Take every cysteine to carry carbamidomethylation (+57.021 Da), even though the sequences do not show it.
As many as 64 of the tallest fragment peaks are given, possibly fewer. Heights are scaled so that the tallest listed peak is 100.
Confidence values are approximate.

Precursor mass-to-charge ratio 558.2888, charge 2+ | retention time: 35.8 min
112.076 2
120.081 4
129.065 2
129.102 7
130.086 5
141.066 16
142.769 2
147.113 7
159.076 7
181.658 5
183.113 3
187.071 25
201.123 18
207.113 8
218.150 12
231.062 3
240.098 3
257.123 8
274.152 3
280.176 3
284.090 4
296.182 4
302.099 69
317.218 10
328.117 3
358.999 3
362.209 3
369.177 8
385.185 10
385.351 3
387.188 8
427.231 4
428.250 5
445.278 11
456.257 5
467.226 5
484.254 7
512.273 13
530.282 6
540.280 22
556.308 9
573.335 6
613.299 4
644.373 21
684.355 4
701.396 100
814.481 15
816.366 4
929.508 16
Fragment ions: [(129.065, "GA internal"), (129.102, "y(1)-H2O"), (130.086, "y(1)-NH3"), (147.113, "y(1)"), (159.076, "a(2)"), (187.071, "b(2)"), (201.123, "y(2)-NH3"), (218.150, "y(2)"), (231.062, "DD internal"), (257.123, "QQ internal"), (284.090, "b(3)-H2O"), (302.099, "b(3)"), (317.218, "y(3)"), (385.185, "GAQQ internal"), (427.231, "AQQV internal"), (428.250, "y(4)-NH3"), (445.278, "y(4)"), (456.257, "y(9)-H2O^2"), (556.308, "y(5)-NH3"), (573.335, "y(5)"), (644.373, "y(6)"), (701.396, "y(7)"), (814.481, "y(8)"), (929.508, "y(9)")]
Possible identities:
* ADDLGAQQVAK (confidence 99%)
Modified residues: none
Molecular formula: C46H78N14O18
Calculated monoisotopic mass: 1114.5619 Da
Precursor error: +1.1 ppm
Intensity explained: 72%
Bond coverage: 9 of 10
Protein: Conserved protein (CPSA-related protein) (Rv3267, P96872)
Measured neutral mass: 1114.563 Da

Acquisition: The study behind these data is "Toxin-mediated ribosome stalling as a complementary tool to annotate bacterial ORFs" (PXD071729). The biological source of the sample is Mycobacterium tuberculosis H37Rv. The enzyme used for digestion was trypsin. Mass spectrometer used: Orbitrap Eclipse.